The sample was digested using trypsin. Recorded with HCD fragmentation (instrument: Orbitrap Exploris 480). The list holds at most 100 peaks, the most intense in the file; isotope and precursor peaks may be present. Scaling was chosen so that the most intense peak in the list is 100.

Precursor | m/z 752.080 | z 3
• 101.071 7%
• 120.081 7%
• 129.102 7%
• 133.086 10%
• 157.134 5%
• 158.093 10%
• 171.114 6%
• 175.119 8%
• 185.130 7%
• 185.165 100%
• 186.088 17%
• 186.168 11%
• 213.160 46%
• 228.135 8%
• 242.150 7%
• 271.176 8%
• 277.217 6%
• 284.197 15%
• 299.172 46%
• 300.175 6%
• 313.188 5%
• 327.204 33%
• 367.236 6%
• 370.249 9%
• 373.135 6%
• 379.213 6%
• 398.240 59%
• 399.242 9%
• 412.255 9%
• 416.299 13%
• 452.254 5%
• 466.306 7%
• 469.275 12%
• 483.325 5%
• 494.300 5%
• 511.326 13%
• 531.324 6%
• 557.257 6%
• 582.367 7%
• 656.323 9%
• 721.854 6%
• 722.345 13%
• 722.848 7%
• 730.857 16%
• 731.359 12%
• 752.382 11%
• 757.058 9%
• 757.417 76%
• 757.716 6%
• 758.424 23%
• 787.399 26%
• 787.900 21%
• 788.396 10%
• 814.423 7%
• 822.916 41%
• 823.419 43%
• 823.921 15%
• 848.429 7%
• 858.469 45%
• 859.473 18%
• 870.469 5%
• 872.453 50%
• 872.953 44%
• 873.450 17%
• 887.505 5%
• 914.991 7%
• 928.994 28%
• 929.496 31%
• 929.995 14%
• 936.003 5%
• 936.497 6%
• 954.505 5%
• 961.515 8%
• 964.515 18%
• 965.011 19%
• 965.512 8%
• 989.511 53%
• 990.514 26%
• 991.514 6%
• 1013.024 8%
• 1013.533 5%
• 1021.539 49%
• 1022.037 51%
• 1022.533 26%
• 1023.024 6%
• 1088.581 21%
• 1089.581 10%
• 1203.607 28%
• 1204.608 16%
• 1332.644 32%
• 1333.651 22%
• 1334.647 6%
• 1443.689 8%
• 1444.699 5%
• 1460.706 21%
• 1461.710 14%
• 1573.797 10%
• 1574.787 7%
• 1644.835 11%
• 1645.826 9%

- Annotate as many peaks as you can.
  y1 at 175.119 | y3 at 416.299 | y4 at 531.324 | y6 at 757.417 | y6++ at 379.213 | y7 at 858.469 | y8 at 989.511 | y9 at 1088.581 | y10 at 1203.607 | y11 at 1332.644 | y12 at 1460.706 | y12++ at 730.857 | y13 at 1573.797 | y13++ at 787.399 | y14 at 1644.835 | y14++ at 822.916 | y15++ at 872.453 | y16++ at 928.994 | y17++ at 964.515 | y18++ at 1021.539 | b2 at 213.160 | b3 at 327.204 | b4 at 398.240 | b5 at 511.326 | y1-NH3 at 158.093 | y2-NH3 at 271.176 | y12-NH3 at 1443.689 | y12-H2O++ at 721.854 | y12-NH3++ at 722.345 | y18-NH3++ at 1013.024 | b5-NH3 at 494.300 | a2 at 185.165 | internal AL-CO at 157.134 | internal VA at 171.114 | internal AL at 185.130 | internal NA at 186.088 | internal IN at 228.135 | internal LQ at 242.150 | internal ALV at 284.197 | internal INA at 299.172 | internal ALQ at 313.188 | internal QED at 373.135 | internal INAL at 412.255 | imm Q at 101.071 | a2 isotope at 186.168 | internal INA isotope at 300.175 | b4 isotope at 399.242 | y12-NH3++ isotope at 722.848 | y12++ isotope at 731.359 | y6 isotope at 758.424 | y13++ isotope at 787.900 | y13++ 2nd isotope at 788.396 | y14++ isotope at 823.419 | y14++ 2nd isotope at 823.921 | y7 isotope at 859.473 | y15++ isotope at 872.953 | y15++ 2nd isotope at 873.450 | y16++ isotope at 929.496 | y16++ 2nd isotope at 929.995 | y17++ isotope at 965.011 | y17++ 2nd isotope at 965.512 | y8 isotope at 990.514 | y8 2nd isotope at 991.514 | y18-NH3++ isotope at 1013.533 | y18++ isotope at 1022.037 | y18++ 2nd isotope at 1022.533 | y9 isotope at 1089.581 | y10 isotope at 1204.608 | y11 isotope at 1333.651 | y11 2nd isotope at 1334.647 | y12-NH3 isotope at 1444.699 | y12 isotope at 1461.710 | y13 isotope at 1574.787 | y14 isotope at 1645.826

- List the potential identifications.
  VINALVALQEDVMTPEDKIR
Match confidence: firm, 99%

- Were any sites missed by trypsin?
  n = 1; after K18.

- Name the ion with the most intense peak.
  The peak at m/z 185.165 is a2: the first 2 residues (VI), charge 1+, minus CO.